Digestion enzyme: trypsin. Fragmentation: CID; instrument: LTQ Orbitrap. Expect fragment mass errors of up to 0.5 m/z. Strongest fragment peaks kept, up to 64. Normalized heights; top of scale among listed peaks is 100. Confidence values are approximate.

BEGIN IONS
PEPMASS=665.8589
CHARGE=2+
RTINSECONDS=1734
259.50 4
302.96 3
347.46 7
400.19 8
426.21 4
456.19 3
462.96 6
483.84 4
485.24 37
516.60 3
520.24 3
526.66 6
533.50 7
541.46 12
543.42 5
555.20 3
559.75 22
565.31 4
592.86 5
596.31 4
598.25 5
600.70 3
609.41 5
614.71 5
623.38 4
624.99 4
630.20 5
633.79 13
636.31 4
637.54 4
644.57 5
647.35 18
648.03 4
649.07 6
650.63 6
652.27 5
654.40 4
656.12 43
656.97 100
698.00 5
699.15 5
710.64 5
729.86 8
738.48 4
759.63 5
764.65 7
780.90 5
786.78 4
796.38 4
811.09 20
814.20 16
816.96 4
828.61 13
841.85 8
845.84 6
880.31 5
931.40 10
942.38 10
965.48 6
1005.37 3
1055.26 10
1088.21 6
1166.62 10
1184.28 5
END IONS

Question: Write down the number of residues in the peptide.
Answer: The peptide is 11 residues long.

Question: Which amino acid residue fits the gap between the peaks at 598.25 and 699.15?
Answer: gap=100.90; residue=threonine (T); residue mass=101.05

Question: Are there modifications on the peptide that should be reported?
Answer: Yes, it carries oxidation on M2.

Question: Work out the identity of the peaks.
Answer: 485.24 y4; 598.25 y5 +L; 699.15 y6 +T; 814.20 y7 +D; 942.38 y8 +Q; 1055.26 y9 +L; 796.38 y7-H2O; 656.97 precursor-H2O++

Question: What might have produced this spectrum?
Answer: QM[Oxidation]LQDTLPQLK 0.99

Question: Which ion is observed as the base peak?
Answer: m/z 656.97 is due to precursor-H2O++, that is, the whole peptide after loss of water.

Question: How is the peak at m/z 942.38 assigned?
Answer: The peak at m/z 942.38 comes from y8, that is, the last 8 residues (QDTLPQLK), charge 1+.

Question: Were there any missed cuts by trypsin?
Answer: None present.

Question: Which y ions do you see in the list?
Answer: y4, y5, y6, y7, y8 and y9.